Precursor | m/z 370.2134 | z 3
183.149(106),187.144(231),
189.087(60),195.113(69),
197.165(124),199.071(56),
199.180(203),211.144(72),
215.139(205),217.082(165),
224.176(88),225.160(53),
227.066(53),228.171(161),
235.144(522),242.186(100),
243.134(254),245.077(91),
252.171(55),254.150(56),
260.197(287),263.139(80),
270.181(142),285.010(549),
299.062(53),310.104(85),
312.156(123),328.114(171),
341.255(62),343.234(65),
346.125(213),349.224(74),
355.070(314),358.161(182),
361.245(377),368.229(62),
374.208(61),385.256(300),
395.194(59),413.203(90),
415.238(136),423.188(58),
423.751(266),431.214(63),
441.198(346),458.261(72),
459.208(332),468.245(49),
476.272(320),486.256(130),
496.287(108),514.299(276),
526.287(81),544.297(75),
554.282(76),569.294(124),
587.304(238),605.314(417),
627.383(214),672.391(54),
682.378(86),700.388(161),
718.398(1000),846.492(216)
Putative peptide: YVKLEDTIK
Conf.: 99%
Calculated mass: 1107.6176 Da | Precursor mass error: +0.7 ppm | Intensity explained: 49% | Bond coverage: 6 of 8 | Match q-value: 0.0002 | Precursor neutral mass: 1107.618 Da
Ion assignments: a2 = 235.14 | y2-H2O = 242.19 | y2 = 260.20 | b2 = 263.14 | internal EDT-H2O = 328.11 | internal VKL = 341.26 | y3-H2O = 343.23 | internal EDT = 346.13 | internal LED = 358.16 | y3 = 361.25 | b3-NH3 = 374.21 | y7-NH3++ = 415.24 | y7++ = 423.75 | y4-H2O = 458.26 | internal LEDT = 459.21 | y4 = 476.27 | internal KLED = 486.26 | y5-H2O = 587.30 | y5 = 605.31 | y6-H2O = 700.39 | y6 = 718.40 | y7 = 846.49

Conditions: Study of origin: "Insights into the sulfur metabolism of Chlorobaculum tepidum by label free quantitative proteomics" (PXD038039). Sampled organism(s): Chlorobaculum tepidum TLS. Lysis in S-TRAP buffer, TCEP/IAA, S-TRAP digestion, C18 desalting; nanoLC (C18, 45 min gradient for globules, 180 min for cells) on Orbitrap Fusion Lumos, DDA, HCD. The sample: material: extracellular sulfur globules; time: 20 hours post incubation. For digestion, trypsin was used. Precursor fragmentation: HCD.